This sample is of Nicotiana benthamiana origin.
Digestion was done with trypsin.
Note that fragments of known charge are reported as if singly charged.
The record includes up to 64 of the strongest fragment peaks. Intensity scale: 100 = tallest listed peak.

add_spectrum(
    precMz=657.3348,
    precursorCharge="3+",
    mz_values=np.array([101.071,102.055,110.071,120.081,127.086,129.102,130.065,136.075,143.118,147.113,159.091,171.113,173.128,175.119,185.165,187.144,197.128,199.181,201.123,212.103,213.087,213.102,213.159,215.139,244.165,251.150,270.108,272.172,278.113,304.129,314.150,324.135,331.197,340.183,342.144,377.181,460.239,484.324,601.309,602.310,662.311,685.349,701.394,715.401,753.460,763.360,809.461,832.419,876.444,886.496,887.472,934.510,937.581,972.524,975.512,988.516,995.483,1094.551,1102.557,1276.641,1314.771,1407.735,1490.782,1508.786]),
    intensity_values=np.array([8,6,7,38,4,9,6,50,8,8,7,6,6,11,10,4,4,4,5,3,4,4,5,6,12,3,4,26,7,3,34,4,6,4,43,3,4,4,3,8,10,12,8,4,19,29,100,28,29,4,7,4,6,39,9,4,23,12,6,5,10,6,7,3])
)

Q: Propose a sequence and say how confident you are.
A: KAQVEEFYVITW(ox)ESPK [90%]

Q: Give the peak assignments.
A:
imm(Y): 136.075
imm(F): 120.081
y_6: 763.360
y_7: 876.444
b_7: 832.419
b_8: 995.483
b_9: 1094.551
y_2: 244.165
b_6: 685.349
y_5: 662.311
y_8: 975.512
y_1-H2O: 129.102
y_1: 147.113
imm(Q): 101.071
imm(W): 159.091
imm(E): 102.055
y_3: 331.197
y_4: 460.239

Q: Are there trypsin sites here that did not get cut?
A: 1, after K1.

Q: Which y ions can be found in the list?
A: y1, y2, y3, y4, y5, y6, y7 and y8.

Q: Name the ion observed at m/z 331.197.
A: mz=331.197; ion=y_3; description=the last 3 residues (SPK), charge 1+